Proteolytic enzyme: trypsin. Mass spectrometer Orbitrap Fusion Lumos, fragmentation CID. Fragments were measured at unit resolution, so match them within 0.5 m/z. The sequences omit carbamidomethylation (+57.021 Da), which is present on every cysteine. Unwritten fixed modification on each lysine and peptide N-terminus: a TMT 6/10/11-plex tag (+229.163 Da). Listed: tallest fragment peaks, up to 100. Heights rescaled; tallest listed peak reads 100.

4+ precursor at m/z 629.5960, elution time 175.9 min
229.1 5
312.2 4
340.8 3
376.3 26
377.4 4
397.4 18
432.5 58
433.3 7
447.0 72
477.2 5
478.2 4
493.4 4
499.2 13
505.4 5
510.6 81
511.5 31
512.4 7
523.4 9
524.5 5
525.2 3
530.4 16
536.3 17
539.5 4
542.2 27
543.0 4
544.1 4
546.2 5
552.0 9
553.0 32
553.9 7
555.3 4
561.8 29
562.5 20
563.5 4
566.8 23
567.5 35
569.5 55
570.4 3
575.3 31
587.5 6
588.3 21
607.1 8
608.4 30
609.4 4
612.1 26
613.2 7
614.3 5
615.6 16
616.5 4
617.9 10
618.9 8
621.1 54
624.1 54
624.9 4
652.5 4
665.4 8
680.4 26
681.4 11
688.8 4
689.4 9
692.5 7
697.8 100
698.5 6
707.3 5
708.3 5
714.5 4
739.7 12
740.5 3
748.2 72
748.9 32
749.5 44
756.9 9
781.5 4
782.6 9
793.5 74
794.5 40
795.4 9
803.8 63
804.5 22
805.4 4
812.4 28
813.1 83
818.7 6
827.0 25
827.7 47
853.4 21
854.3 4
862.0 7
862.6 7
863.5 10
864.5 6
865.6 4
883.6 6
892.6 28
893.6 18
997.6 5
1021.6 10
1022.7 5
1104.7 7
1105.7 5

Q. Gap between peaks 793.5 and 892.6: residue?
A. Difference 99.1, in line with valine (V) (residue mass 99.1).

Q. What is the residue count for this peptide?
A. Residues: 17.

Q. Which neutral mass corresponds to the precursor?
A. Neutral mass = 4 × (m/z − 1.00728) = 2514.355 Da.

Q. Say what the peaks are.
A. y1 = 376.3, y2 = 523.4, y5 = 863.5, y6 2+ = 510.6, y8 2+ = 624.1, y9 2+ = 697.8, y10 2+ = 748.2, y10 3+ = 499.2, y11 2+ = 812.4, y11 3+ = 542.2, y12 2+ = 862.0, y12 3+ = 575.3, b4 = 680.4, b5 = 793.5, b6 = 892.6, b7 = 1021.6, b8 2+ = 561.8, b10 2+ = 692.5, b11 2+ = 748.9, b12 2+ = 827.0, b8-H2O 2+ = 553.0, a2 or y5 2+ = 432.5, y1 iso1 = 377.4, b4 iso1 = 681.4, b5 iso1 = 794.5, y5 iso1 = 864.5, b6 iso1 = 893.6, b7 iso1 = 1022.7

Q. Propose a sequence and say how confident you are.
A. {"ETYGLVETFNLRPNEFK": "99%"}

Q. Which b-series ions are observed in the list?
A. b4, b5, b6, b7, b8, b10, b11 and b12.

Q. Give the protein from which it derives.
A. ATP synthase mitochondrial F1 complex assembly factor 1 (ATPAF1, Q5TC12), residues 286 to 302.